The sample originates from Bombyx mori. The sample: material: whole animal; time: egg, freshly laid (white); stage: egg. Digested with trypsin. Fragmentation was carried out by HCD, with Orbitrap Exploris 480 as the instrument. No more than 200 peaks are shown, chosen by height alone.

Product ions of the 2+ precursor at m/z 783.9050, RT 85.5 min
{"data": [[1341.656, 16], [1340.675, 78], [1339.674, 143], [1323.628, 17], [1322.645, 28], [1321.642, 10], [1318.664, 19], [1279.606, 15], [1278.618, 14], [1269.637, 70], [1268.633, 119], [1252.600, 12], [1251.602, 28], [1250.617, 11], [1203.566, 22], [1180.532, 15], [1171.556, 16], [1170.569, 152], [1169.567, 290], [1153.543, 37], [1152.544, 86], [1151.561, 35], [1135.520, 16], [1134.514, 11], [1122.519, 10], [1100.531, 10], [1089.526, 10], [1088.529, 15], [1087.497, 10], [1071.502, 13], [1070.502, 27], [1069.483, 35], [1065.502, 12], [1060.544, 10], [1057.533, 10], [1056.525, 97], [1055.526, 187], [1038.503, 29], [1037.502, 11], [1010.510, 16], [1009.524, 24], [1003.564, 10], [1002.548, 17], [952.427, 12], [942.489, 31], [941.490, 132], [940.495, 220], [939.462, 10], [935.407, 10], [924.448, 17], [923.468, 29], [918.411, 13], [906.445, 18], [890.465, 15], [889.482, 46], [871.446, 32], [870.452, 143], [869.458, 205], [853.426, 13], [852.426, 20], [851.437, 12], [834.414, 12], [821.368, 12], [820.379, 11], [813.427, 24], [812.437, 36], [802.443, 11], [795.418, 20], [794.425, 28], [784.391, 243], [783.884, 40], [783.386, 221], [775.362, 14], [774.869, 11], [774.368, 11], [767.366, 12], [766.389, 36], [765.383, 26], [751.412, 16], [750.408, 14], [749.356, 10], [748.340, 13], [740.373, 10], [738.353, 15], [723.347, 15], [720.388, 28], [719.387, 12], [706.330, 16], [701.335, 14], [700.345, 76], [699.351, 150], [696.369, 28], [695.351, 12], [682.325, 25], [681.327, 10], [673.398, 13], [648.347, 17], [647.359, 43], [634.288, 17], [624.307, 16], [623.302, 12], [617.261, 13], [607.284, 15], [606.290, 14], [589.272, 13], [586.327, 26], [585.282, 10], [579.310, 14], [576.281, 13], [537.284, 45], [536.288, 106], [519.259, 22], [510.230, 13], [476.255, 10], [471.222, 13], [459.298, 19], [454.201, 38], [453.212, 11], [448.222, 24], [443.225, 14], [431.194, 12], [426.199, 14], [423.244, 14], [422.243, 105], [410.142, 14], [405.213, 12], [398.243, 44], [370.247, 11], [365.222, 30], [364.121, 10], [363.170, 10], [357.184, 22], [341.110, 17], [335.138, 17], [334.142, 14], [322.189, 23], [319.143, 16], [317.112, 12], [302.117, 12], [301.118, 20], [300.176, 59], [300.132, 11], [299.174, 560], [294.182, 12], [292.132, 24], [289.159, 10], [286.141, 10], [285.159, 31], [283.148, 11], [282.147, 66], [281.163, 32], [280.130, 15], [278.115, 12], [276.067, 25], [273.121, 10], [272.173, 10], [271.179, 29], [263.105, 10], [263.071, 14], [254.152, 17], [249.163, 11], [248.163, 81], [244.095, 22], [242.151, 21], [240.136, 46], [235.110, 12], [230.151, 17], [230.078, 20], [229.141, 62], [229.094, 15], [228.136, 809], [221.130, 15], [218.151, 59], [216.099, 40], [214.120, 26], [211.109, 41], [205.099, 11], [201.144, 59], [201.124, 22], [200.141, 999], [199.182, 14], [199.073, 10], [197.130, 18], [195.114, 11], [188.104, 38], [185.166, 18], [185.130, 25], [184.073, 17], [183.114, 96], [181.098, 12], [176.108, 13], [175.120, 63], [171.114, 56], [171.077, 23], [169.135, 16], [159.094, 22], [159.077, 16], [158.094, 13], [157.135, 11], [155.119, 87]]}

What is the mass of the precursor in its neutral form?
1565.795 Da, i.e. (m/z − 1.00728) × 2.

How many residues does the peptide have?
The peptide has 15 residues.

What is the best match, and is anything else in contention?
NIAVNN[Deamidated]AGLYNGFAK, probability 99%

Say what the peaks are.
200.141  a2
228.136  b2
299.174  b3
1169.567  y11
940.495  y9
869.458  y8
1055.526  y10
1170.569  y11 isotope
699.351  y6
1339.674  y13
941.490  y9 isotope
1268.633  y12
536.288  y5
422.243  y4
1056.525  y10 isotope
1152.544  y11-17
1340.675  y13 isotope
1269.637  y12 isotope
282.147  b3-17
229.141  b2 isotope
300.176  b3 isotope
201.144  a2 isotope
218.151  y2
171.114  int AV
398.243  b4
211.109  b2-17
1153.543  y11-17 isotope
812.437  y7
281.163  b3-18
942.489  y9 2nd isotope
285.159  int AVN
365.222  y3
271.179  a3
1038.503  y10-17
923.468  y9-17
1251.602  y12-17
1322.645  y13-17
214.120  int VN
682.325  y6-17
185.130  int IA
448.222  int GLYN
519.259  y5-17
201.124  y2-17
244.095  int N[Deamidated]AG
242.151  int AGL
301.118  int NN[Deamidated]A
852.426  y8-17
230.078  int NN[Deamidated]
335.138  int YNG
319.143  int NGF
738.353  b8-17
423.244  y4 isotope
853.426  y8-17 isotope
278.115  int YN
405.213  y4-17
1252.600  y12-17 isotope
851.437  b9-17
283.148  b3-17 isotope
157.135  int IA-28
205.099  int GF
370.247  a4
585.282  y11^2
1057.533  y10 2nd isotope
681.327  b7-17

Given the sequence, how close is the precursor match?
The theoretical m/z is 783.8992, which gives an error of +7.4 ppm.